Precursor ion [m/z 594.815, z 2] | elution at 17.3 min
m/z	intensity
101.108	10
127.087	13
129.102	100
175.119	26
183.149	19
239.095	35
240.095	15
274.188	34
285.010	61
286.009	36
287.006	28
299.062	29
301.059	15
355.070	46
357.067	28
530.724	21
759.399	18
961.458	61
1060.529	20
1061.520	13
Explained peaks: y1+ 175.12; y2+ 274.19; y6+ 759.40; y8+ 961.46; y9+ 1060.53; a1+ 101.11
Plausible peptides:
* KVSDNELEVR	high
Theoretical neutral mass: 1187.6146 Da; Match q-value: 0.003; Neutral mass: 1187.615 Da

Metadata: The digestion used trypsin. Instrument: Q Exactive.